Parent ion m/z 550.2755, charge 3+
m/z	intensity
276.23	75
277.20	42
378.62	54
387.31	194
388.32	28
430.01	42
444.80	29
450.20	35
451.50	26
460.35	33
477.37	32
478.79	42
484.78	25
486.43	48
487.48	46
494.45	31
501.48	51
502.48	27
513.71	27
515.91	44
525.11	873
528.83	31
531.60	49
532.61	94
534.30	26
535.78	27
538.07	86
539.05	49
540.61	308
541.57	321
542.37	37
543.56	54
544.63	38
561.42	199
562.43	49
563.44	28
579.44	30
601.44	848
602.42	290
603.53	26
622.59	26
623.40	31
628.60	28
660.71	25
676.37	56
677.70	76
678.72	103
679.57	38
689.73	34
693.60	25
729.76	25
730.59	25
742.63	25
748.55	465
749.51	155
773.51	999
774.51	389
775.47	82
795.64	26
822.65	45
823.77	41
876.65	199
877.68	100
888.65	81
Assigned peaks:
773.51	y7
525.11	y9²⁺
601.44	b5
748.55	b6
774.51	y7 13C
602.42	b5 13C
876.65	b7
561.42	y5
387.31	y7²⁺
749.51	b6 13C
877.68	b7 13C
676.37	y6
562.43	y5 13C
486.43	b4
460.35	y4
451.50	y8²⁺
Proposed sequence: RDTIDFKPDTGPMR [0.99]
Molecular formula: C70H113N21O23S
Monoisotopic mass: 1647.8039 Da
Precursor mass error: +0.5 ppm
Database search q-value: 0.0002

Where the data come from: The sample derives from Selaginella moellendorffii. Sample conditions: run type: fraction series; material: green tissue; extract: native protein extract, size exclusion chromatography; fraction: SEC fraction 04. Protein cleavage by trypsin. Which instrument? Orbitrap Fusion Lumos. Low-resolution MS/MS; allow 0.5 m/z on fragment masses.